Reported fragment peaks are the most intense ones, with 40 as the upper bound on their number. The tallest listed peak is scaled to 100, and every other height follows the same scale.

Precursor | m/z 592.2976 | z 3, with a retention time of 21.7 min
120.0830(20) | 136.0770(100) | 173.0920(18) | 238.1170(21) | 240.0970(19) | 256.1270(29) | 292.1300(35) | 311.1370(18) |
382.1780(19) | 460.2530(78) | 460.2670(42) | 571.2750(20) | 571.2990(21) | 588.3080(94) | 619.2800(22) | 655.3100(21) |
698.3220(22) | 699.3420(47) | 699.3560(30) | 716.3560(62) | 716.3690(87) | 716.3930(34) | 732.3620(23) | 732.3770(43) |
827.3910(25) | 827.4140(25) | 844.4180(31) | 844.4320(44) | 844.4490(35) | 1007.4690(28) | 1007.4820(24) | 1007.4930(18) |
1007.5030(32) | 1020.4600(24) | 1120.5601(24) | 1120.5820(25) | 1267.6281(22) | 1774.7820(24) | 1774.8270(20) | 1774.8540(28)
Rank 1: ATTAYFLYQQQGRLD
Chance of being right: 0.99
Modifications: none
Precursor mass error: +1.3 ppm
Matched intensity: 53%
Bond coverage: 8 of 14
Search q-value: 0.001
Taxon: Homo sapiens
Observed mass: 1773.871 Da
Residues whose order the peaks leave open: A1-T2, T3-Y5, G12-D15
Ion assignments:
120.0830(20) [immonium F] | 136.0770(100) [immonium Y] | 173.0920(18) [b_2] | 238.1170(21) [?] | 240.0970(19) [?] | 256.1270(29) [b_3-18] | 292.1300(35) [internal YQ] | 311.1370(18) [internal YF] |
382.1780(19) [internal AYF] | 460.2530(78) [y_4] | 460.2670(42) [?] | 571.2750(20) [y_5-17] | 571.2990(21) [?] | 588.3080(94) [y_5] | 619.2800(22) [?] | 655.3100(21) [b_6] |
698.3220(22) [?] | 699.3420(47) [y_6-17] | 699.3560(30) [?] | 716.3560(62) [?] | 716.3690(87) [y_6] | 716.3930(34) [?] | 732.3620(23) [?] | 732.3770(43) [?] |
827.3910(25) [y_7-17] | 827.4140(25) [?] | 844.4180(31) [?] | 844.4320(44) [y_7] | 844.4490(35) [?] | 1007.4690(28) [?] | 1007.4820(24) [?] | 1007.4930(18) [y_8] |
1007.5030(32) [?] | 1020.4600(24) [?] | 1120.5601(24) [?] | 1120.5820(25) [y_9] | 1267.6281(22) [y_10] | 1774.7820(24) [?] | 1774.8270(20) [?] | 1774.8540(28) [?]

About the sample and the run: Taxon: Homo sapiens. Sample details: run type: fraction series; strain: IHW09072; material: HLA-homozygous B lymphoblastoid cells; medium: RPMI with 15% fetal bovine serum and sodium pyruvate; extract: HLA-DQ-bound peptides (SPVL3 antibody affinity eluate); fraction: RP-HPLC fraction 22. The samples were not digested with a protease. The peptides were measured on TripleTOF 5600.